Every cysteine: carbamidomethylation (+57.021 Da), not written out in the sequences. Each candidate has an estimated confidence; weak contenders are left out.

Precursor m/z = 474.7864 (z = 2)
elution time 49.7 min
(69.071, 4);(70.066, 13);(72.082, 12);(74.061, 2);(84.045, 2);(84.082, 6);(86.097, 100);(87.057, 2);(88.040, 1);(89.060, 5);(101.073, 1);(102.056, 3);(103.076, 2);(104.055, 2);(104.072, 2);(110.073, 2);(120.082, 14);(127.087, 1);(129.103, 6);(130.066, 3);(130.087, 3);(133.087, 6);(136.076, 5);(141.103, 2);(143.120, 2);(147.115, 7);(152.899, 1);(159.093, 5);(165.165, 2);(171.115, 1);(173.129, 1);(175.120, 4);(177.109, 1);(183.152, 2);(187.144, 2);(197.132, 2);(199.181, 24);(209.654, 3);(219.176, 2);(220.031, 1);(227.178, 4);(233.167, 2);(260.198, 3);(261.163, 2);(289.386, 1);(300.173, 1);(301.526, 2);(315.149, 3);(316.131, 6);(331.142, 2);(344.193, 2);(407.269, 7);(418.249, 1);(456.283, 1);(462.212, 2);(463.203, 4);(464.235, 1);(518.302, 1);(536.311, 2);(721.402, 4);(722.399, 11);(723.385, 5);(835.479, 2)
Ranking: {"IIWQ(deam)FIK": 0.99}
PTMs: deamidation on Q4 | Chemical formula: C49H73N9O10 | Theoretical neutral mass: 947.5480 Da | Error: +10.7 ppm | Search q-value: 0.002 | From protein: Isocitrate dehydrogenase [NADP], mitochondrial (IDH2, P48735) | Location: 61-67 | Organism: Homo sapiens | Residues the ladder does not order: none
Peak annotations: 84.082 -> imm K-NH3, 86.097 -> imm L/I, 120.082 -> imm F, 129.103 -> y1-H2O, 130.087 -> y1-NH3, 147.115 -> y1, 159.093 -> imm W, 199.181 -> a2, 227.178 -> b2, 233.167 -> internal-FI-CO, 260.198 -> y2, 261.163 -> internal-FI, 300.173 -> internal-IW, 316.131 -> internal-WQ(deam), 407.269 -> y3, 418.249 -> y6²⁺, 463.203 -> internal-WQ(deam)F, 518.302 -> y4-H2O, 536.311 -> y4, 722.399 -> y5, 835.479 -> y6

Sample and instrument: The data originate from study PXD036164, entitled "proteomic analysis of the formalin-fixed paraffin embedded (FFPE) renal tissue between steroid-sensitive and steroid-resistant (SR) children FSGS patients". In terms of species, the sample is from Homo sapiens. Recorded for this sample: material: kidney biopsy, formalin-fixed paraffin-embedded; clinical group: focal segmental glomerulosclerosis (children). Enzyme used for proteolysis: trypsin. Spectra were acquired by HCD fragmentation; the instrument was Q Exactive HF.